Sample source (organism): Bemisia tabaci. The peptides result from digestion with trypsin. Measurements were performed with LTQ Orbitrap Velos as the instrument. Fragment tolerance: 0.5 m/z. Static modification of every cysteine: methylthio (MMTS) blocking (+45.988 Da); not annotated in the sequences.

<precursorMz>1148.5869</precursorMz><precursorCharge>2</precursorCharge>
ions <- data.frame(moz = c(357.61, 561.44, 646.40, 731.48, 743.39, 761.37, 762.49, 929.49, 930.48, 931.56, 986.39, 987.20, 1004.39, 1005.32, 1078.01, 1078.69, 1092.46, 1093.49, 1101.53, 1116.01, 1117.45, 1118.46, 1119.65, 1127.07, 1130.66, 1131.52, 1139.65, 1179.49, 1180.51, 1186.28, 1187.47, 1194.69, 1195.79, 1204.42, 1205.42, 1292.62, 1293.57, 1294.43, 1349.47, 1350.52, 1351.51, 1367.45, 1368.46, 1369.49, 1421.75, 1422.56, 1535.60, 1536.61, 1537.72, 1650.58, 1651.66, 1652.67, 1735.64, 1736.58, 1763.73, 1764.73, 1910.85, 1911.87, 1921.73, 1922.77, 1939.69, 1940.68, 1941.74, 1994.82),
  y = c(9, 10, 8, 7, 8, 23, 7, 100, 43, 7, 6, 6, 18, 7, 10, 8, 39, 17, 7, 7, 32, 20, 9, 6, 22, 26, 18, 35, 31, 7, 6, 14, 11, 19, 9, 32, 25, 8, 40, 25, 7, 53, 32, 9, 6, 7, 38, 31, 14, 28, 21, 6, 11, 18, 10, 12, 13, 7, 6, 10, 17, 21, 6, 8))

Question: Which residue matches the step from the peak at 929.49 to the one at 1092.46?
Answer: The step is 162.97; tyrosine (Y) has residue mass 163.06 and matches it.

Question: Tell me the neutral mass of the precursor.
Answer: Take the m/z, subtract 1.00728, multiply what remains by 2, and you get 2295.159 Da.

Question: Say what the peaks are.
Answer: y5 (561.44), b5 (646.40), y7 (731.48), b6-18 (743.39), b6 (761.37), b6 13C (762.49), y9 (929.49), y9 13C (930.48), b8-18 (986.39), b8-17 (987.20), b8 (1004.39), b8 13C (1005.32), y10 (1092.46), y10 13C (1093.49), b9 (1117.45), b9 13C (1118.46), p-18^2+ (1139.65), y11 (1179.49), y11 13C (1180.51), b10-18 (1186.28), b10 (1204.42), b10 13C (1205.42), y12 (1292.62), y12 13C (1293.57), b11-18 (1349.47), b11 (1367.45), b11 13C (1368.46), y13 (1421.75), y14 (1535.60), y14 13C (1536.61), y15 (1650.58), y15 13C (1651.66), b15 (1735.64), y16 (1763.73), a16 (1764.73), y17 (1910.85), b17-18 (1921.73), b17-17 (1922.77), b17 (1939.69), b17 13C (1940.68), y18-17 (1994.82)

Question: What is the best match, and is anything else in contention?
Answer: HFTFLDNELSYPTGLGFPLK
Confidence: almost certain, 99%

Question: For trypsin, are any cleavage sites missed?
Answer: There are none.

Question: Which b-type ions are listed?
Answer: b5, b6, b8, b9, b10, b11, b15 and b17.